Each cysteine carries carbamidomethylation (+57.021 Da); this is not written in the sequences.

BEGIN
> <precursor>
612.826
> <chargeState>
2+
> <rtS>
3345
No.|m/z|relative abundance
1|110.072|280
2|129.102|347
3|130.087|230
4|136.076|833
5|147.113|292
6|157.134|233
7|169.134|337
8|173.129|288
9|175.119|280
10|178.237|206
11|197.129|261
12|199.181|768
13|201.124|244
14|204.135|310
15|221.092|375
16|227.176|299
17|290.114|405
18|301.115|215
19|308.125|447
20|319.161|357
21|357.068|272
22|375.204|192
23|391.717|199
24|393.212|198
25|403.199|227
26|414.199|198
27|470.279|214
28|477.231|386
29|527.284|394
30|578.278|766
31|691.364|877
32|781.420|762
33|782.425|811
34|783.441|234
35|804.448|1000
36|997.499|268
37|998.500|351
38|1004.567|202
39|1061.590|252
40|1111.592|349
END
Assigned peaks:
mz,ion
147.113,y1 +K
204.135,y2 +G
319.161,y3 +D
477.231,y5 +GT
578.278,y6 +T
691.364,y7 +L
804.448,y8 +L
1004.567,y10 +SI
1061.590,y11 +G
221.092,b2 +YG
308.125,b3 +S
129.102,y1-18
130.087,y1-17
290.114,b3-18
403.199,b4-18
173.129,SI-28 internal
199.181,IL-28 internal
201.124,SI internal
227.176,IL internal
136.076,immonium Y
Rank 1: YGSILLTGTDGK
Estimated probability: 99%
Could also be: -
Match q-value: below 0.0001; Protein match: Uncharacterized protein (Moth_0343, Q2RLL2); Protein positions: 55-66; Protein's organism: Moorella thermoacetica; Measured neutral mass: 1223.637 Da

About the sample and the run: The sample material stems from Moorella thermoacetica ATCC 39073. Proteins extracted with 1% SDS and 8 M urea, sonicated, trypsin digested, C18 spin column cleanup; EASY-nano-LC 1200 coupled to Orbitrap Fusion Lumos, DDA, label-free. Sample conditions: strain: ATCC 39073. Enzymatic digestion was performed using trypsin. Precursors were fragmented using HCD; instrument: Orbitrap Fusion Lumos.